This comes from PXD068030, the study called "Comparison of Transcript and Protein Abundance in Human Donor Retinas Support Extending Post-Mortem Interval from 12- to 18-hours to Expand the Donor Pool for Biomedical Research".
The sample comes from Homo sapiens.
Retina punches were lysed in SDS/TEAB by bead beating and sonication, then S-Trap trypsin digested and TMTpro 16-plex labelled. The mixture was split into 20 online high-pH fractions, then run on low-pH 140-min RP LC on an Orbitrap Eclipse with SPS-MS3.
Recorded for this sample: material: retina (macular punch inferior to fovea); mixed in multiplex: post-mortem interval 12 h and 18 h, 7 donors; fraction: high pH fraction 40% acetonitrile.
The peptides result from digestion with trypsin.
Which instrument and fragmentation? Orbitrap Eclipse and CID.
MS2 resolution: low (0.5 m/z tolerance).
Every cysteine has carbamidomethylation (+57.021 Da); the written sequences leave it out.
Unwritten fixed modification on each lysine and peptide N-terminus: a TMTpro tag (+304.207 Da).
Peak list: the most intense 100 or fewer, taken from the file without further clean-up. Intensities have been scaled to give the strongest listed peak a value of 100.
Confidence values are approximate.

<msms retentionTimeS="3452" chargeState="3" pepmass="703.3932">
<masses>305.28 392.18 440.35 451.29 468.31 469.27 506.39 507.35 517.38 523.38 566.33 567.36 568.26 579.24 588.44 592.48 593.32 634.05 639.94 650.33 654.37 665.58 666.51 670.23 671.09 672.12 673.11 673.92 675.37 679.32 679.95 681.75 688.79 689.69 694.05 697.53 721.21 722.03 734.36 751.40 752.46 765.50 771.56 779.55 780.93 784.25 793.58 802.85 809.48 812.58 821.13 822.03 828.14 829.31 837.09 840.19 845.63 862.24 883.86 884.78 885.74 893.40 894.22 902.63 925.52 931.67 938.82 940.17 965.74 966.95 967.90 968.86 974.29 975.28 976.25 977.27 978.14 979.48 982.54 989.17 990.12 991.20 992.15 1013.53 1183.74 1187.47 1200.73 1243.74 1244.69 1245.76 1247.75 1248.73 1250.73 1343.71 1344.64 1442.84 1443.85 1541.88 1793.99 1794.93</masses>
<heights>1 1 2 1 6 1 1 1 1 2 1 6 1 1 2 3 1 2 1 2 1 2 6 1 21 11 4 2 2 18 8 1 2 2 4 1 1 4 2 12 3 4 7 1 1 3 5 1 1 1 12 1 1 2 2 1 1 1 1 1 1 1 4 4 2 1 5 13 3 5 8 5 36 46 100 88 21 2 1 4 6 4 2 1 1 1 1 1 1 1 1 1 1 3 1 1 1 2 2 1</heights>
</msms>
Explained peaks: 679.32 b6++, 821.13 y11++, 751.40 y6, 771.56 y10++, 666.51 b3, 567.36 b2, 468.31 b1, 793.58 b8++, 765.50 b4, 894.22 b10++, 722.03 y9++, 752.46 y6 iso1, 592.48 y7++, 1343.71 y8, 734.36 y6-NH3, 523.38 y4, 1344.64 y8 iso1, 469.27 b1 iso1, 568.26 b2 iso1
Sequence: YVVVCKPMSNFR (confidence 99%)
Mods: only the fixed ones
Formula: C83[13C]14H156N20[15N]4O23S2
Theoretical neutral mass: 2107.1568 Da
Mass error: +0.5 ppm
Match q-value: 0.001
Protein match: Rhodopsin (RHO, P08100)
Protein's organism: Homo sapiens
Observed mass: 2107.158 Da
Residues the ladder does not order: P7-M8, S9-N10, F11-R12